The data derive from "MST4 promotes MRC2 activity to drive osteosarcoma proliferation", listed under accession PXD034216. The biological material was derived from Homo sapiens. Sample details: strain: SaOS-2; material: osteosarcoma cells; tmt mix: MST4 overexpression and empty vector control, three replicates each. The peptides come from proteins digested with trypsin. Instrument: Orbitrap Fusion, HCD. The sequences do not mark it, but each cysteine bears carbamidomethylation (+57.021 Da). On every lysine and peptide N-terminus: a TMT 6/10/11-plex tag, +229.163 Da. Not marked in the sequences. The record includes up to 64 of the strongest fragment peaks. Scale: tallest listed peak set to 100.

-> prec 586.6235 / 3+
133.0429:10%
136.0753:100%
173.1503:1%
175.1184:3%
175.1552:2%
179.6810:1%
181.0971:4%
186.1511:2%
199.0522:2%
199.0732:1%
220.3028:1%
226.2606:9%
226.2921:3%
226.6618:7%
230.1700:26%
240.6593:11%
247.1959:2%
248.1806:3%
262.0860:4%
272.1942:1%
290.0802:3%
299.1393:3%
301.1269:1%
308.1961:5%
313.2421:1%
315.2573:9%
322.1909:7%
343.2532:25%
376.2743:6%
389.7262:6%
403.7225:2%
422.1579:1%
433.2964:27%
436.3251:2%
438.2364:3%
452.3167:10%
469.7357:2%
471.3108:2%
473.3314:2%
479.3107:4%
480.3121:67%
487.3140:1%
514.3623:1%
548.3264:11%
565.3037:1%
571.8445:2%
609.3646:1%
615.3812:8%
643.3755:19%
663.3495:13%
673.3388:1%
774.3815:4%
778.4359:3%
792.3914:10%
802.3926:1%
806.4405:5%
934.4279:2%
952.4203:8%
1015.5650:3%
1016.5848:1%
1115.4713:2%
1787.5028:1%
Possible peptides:
1) LHYYCEDDGK (99%)
Formula: C72[13C]8H118N16[15N]2O24S
Mass error: -0.5 ppm
Intensity explained: 81%
Backbone bonds with an ion: 9 of 9
Protein's organism: Homo sapiens
Neutral mass: 1756.849 Da
Stretches of unproven order: none
Assignments:
133.0429:10% imm(C(cam))
136.0753:100% imm(Y)
173.1503:1% ?
175.1184:3% ?
175.1552:2% ?
179.6810:1% ?
181.0971:4% ?
186.1511:2% ?
199.0522:2% ?
199.0732:1% ?
220.3028:1% ?
226.2606:9% ?
226.2921:3% ?
226.6618:7% ?
230.1700:26% intact tag
240.6593:11% b2++
247.1959:2% ?
248.1806:3% ?
262.0860:4% int(CE-CO)
272.1942:1% ?
290.0802:3% int(CE)
299.1393:3% ?
301.1269:1% int(HY)
308.1961:5% ?
313.2421:1% ?
315.2573:9% a1+
322.1909:7% b3++
343.2532:25% b1+
376.2743:6% y1+
389.7262:6% ?
403.7225:2% b4++
422.1579:1% ?
433.2964:27% y2+
436.3251:2% ?
438.2364:3% ?
452.3167:10% a2+
469.7357:2% ?
471.3108:2% ?
473.3314:2% ?
479.3107:4% ?
480.3121:67% b2+
487.3140:1% ?
514.3623:1% ?
548.3264:11% y3+
565.3037:1% ?
571.8445:2% ?
609.3646:1% ?
615.3812:8% a3+
643.3755:19% b3+
663.3495:13% y4+
673.3388:1% ?
774.3815:4% y5-H2O+
778.4359:3% ?
792.3914:10% y5+
802.3926:1% ?
806.4405:5% b4+
934.4279:2% ?
952.4203:8% y6+
1015.5650:3% ?
1016.5848:1% ?
1115.4713:2% ?
1787.5028:1% ?